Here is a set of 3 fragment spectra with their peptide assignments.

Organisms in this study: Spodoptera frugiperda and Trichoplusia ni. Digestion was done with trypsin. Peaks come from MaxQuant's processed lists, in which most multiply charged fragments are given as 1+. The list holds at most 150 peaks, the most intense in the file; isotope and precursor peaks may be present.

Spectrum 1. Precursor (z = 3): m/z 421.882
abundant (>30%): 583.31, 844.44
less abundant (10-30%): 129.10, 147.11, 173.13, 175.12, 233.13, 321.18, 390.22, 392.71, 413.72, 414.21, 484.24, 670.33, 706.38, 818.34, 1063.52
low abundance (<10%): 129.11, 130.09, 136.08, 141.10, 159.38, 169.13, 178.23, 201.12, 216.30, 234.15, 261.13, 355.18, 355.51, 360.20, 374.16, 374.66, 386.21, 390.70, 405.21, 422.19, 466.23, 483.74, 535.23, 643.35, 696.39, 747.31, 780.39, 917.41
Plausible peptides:
1) LSPADHGGPDAVK, 0.90
PTMs: none
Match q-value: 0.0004
Ions assigned: 147.11 (y1); 643.35 (y7); 780.39 (y8); 390.70 (y8(2+)); 483.74 (y10(2+)); 1063.52 (y11); 201.12 (b2); 484.24 (b5); 129.10 (y1-H2O); 130.09 (y1-NH3); 466.23 (b5-H2O); 173.13 (a2); 535.23 (internal PADHGG)

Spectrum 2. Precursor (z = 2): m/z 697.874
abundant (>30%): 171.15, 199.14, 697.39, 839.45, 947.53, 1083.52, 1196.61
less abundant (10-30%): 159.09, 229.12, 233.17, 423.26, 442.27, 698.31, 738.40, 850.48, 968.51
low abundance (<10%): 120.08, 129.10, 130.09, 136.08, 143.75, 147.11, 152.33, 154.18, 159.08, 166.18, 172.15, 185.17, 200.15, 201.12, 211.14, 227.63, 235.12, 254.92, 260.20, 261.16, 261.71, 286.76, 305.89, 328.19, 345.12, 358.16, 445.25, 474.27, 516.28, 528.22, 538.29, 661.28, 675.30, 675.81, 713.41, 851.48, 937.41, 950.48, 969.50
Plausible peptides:
1) VVIDETSLDYIK, 0.99
PTMs: none
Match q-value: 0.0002
Ions assigned: 147.11 (y1); 260.20 (y2); 423.26 (y3); 538.29 (y4); 738.40 (y6); 839.45 (y7); 968.51 (y8); 1083.52 (y9); 1196.61 (y10); 199.14 (b2); 129.10 (y1-H2O); 130.09 (y1-NH3); 950.48 (y8-H2O); 171.15 (a2); 201.12 (internal SL); 229.12 (internal ID); 328.19 (internal VID); 358.16 (internal IDE); 136.08 (imm. Y); 172.15 (a2 isotope); 200.15 (b2 isotope)

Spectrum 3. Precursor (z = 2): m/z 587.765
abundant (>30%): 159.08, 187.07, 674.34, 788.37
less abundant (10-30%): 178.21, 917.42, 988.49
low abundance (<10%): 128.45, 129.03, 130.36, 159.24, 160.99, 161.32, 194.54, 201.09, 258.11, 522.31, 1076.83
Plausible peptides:
1) DAAENPDDVTK, 0.90
PTMs: none
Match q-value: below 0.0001
Ions assigned: 674.34 (y6); 917.42 (y8); 187.07 (b2); 258.11 (b3); 159.08 (a2); 201.09 (internal AE)